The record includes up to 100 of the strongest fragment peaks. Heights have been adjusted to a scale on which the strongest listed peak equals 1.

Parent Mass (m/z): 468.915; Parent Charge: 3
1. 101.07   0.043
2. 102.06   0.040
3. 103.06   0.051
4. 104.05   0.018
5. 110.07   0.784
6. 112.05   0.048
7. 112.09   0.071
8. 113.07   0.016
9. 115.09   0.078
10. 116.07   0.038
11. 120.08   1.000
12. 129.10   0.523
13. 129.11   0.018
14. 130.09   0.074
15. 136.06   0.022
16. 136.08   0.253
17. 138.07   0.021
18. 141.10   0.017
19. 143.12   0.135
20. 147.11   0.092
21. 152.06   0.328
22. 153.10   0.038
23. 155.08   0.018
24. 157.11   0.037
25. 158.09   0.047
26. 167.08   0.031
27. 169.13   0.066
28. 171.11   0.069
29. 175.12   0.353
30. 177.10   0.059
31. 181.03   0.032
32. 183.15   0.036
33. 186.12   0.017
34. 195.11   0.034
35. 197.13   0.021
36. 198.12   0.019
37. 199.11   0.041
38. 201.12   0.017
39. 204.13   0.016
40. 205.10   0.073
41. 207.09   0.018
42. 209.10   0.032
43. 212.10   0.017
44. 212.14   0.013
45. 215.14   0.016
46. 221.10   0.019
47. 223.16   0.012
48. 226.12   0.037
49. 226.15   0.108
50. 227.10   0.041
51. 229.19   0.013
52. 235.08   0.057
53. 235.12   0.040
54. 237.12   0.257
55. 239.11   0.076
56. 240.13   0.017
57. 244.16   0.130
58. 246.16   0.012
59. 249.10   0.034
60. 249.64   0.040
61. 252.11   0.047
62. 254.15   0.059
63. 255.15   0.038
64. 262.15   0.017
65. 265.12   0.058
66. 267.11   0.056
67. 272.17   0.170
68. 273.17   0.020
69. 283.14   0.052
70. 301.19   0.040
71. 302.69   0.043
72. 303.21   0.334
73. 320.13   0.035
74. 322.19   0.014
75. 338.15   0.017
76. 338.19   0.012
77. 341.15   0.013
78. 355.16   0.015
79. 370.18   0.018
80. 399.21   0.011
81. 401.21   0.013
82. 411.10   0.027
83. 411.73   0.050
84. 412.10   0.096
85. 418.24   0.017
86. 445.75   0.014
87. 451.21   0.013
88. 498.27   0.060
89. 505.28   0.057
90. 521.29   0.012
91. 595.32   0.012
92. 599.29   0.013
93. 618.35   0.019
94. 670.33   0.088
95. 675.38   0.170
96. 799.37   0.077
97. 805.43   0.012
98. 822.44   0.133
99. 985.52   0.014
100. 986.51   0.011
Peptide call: FGITYFGLSDKR via the M+1 peak, 90%; KGATFLGS[Phospho]LFKR, 5%
More than one sequence is compatible with the scan.
Mods: none | Calculated monoisotopic mass: 1402.7245 Da | Intensity explained: 36% | Observed mass: 1403.723 Da (M+1 peak) | Residues whose order the peaks leave open: F1-G2, I3-T4
Explained peaks, assuming the first: 175.12 y1+, 303.21 y2+, 418.24 y3+, 505.28 y4+, 618.35 y5+, 675.38 y6+, 338.19 y6++, 822.44 y7+, 411.73 y7++, 985.52 y8+, 205.10 b2+, 986.51 b9+, 157.11 y1-H2O+, 158.09 y1-NH3+, 805.43 y7-NH3+, 401.21 b4-H2O+, 177.10 a2+, 112.09 imm(R-NH3), 120.08 imm(F), 129.11 imm(R), 136.08 imm(Y)

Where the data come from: The sample was sourced from Neurospora crassa. Sample details: strain: FGSC 2489; genotype: wild type; medium: Vogel's salts, pre-grown on 2% sucrose; treatment: glucomannodextrins; dose: 2 mM; time: 2 minute; extract: IMAC phosphopeptide enrichment. Proteolytic enzyme: trypsin. Recorded on Q Exactive.